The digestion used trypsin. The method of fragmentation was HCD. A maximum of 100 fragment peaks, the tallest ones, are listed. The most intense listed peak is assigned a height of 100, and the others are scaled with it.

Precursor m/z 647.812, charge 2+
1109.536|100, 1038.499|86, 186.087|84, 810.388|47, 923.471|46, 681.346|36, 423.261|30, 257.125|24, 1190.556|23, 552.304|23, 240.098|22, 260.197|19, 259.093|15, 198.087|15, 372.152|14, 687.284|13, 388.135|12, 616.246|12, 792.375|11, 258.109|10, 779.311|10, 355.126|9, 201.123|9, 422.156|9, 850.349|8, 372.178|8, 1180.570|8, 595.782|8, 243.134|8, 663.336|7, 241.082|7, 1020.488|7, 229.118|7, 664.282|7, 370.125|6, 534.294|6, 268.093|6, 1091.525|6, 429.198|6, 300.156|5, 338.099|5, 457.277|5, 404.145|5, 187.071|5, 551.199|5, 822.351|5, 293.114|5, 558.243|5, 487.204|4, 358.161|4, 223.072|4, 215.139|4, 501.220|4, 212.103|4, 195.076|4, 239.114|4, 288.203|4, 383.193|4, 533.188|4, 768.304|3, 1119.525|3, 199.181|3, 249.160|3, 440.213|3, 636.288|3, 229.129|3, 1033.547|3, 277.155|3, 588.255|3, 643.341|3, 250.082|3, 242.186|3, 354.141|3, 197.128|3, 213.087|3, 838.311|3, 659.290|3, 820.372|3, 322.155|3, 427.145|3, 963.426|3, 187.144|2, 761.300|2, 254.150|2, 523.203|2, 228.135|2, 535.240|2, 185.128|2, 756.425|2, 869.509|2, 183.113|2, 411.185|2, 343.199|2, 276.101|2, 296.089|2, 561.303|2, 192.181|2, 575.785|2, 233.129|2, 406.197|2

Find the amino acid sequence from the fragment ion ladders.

With a charge of 2+, the precursor at m/z 647.812 amounts to 1293.609 Da as a neutral molecule.

y-ion ladder, read starting at the C-terminus, from H2O plus a proton (19.018):
y2 260.197: +241.179 = a gap, perhaps K + L/I
y3 423.261: +163.064 = Y
y4 552.304: +129.043 = E
y5 681.346: +129.042 = E
y6 810.388: +129.042 = E
y7 923.471: +113.083 = L/I
y8 1038.499: +115.028 = D
y9 1109.536: +71.037 = A
y10 1180.570: +71.034 = A
Between the last y ion and the whole peptide (MH+): 114.05 = N

We read the b series from the N-terminus, starting from a proton (1.007):
b2 186.087: +185.080 = a gap, perhaps A + N, or G + Q
b3 257.125: +71.038 = A
b4 372.152: +115.027 = D

The steps fix NAADLEEEY[241.179 Da], where a mass stands for residues that they leave open. Leu and Ile weigh the same, so both are written L.

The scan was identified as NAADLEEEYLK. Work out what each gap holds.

LK accounts for the 241.179 gap (calc. 241.179).
The peptide's calculated mass is 1293.609 Da.

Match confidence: high
Peak assignments: y9 at 1109.536; y8 at 1038.499; b2 at 186.087; y6 at 810.388; y7 at 923.471; y5 at 681.346; y3 at 423.261; b3 at 257.125; y4 at 552.304; b3-NH3 at 240.098; y2 at 260.197; internal-EE at 259.093; b4 at 372.152; internal-EEE at 388.135; y6-H2O at 792.375; internal-AAD at 258.109; b4-NH3 at 355.126; internal-DL-CO at 201.123; internal-EEY at 422.156; internal-LEE at 372.178; y10 at 1180.570; internal-LE at 243.134; y5-H2O at 663.336; internal-EE-H2O at 241.082; y8-H2O at 1020.488; internal-DL at 229.118; internal-EEE-H2O at 370.125; y4-H2O at 534.294; y9-H2O at 1091.525; internal-ADLE at 429.198; internal-ADL at 300.156; internal-EEY-H2O at 404.145; internal-AD at 187.071; internal-EEEY at 551.199; internal-EY at 293.114; internal-DLEE at 487.204; internal-DLE at 358.161; internal-LE-CO at 215.139; internal-LEEE at 501.220; b3-H2O at 239.114; internal-YL-CO at 249.160; a3 at 229.129; internal-YL at 277.155; y2-H2O at 242.186; b4-H2O at 354.141; internal-EEYL at 535.240; internal-EYL at 406.197
Probable co-eluting peptide: NNPVLIGEPGVGK, 2+, precursor 647.36. Ions: y5 at 457.277; y7 at 643.341; y8 at 756.425; y9 at 869.509